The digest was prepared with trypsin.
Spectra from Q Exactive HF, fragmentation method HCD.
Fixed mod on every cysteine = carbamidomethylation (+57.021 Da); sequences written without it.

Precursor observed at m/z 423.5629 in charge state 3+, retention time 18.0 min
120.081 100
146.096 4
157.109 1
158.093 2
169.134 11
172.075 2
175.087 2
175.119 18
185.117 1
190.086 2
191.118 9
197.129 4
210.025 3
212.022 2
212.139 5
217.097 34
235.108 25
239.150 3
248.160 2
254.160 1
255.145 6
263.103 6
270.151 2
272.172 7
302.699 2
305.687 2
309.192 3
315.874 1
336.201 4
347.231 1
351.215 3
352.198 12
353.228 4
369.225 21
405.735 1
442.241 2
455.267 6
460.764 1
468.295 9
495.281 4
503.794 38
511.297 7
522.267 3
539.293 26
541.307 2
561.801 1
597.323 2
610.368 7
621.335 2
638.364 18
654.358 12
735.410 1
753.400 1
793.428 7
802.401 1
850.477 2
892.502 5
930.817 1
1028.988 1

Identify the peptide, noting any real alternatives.
FDPVRGEVPPR (99%)

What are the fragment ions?
120.081  immonium F
157.109  y1-H2O
158.093  y1-NH3
169.134  int. PV-CO
175.119  y1
185.117  y3^2
197.129  int. PV
235.108  a2
254.160  y2-H2O
255.145  y2-NH3
263.103  b2
272.172  y2
336.201  y9^3
351.215  y3-H2O
352.198  y3-NH3
353.228  int. PVR
369.225  y3
405.735  y7^2
442.241  int. VRGE
455.267  y8^2
468.295  y4
495.281  y9-NH3^2
503.794  y9^2
539.293  int. PVRGE
638.364  int. PVRGEV
654.358  y6
793.428  y7-NH3
892.502  y8-NH3